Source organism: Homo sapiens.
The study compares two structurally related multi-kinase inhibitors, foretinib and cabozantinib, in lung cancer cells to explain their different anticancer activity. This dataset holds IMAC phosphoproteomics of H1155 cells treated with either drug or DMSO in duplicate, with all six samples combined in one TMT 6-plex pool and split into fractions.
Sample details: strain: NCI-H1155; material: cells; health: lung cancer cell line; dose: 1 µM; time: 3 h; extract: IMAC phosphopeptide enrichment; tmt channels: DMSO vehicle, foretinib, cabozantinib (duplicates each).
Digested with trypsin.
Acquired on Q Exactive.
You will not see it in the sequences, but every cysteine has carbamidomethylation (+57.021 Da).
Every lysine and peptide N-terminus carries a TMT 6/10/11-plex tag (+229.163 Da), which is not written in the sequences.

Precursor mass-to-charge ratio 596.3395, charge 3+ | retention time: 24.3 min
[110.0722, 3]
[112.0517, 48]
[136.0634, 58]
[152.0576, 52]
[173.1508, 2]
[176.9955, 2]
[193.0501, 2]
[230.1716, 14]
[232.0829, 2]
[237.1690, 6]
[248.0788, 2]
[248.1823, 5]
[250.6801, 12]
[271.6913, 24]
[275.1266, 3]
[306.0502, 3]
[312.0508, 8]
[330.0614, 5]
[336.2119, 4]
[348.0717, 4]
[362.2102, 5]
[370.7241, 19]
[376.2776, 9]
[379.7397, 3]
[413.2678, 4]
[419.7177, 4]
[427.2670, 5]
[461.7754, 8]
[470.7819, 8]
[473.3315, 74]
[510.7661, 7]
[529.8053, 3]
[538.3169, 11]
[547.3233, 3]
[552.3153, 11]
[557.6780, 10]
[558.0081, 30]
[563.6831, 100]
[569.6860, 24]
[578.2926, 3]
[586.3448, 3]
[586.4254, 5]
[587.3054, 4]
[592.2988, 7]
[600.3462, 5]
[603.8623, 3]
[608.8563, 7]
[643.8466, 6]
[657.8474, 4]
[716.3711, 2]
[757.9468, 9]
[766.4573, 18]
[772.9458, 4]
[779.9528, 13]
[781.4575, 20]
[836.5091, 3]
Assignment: RRES(+79.97)LSYIPK (99%)
Chemical formula: C71[13C]8H134N19[15N]2O23P | Matched intensity: 43% | Bonds covered: 6 of 9 | Observed mass: 1785.997 Da | Order not shown by the fragments: R1-R2, S6-I8
Matched peaks: cleaved tag = 230.1716, y2++ = 237.1690, b2++ = 271.6913, b3++ = 336.2119, b4-H3PO4++ = 370.7241, y1 = 376.2776, b4++ = 419.7177, b5-H3PO4++ = 427.2670, b6-H3PO4++ = 470.7819, y2 = 473.3315, b6-H2O++ = 510.7661, b7-H3PO4++ = 552.3153, p-H3PO4+++ = 563.6831, b7-H2O++ = 592.2988, b8-H3PO4++ = 608.8563, b8++ = 657.8474, y5 = 836.5091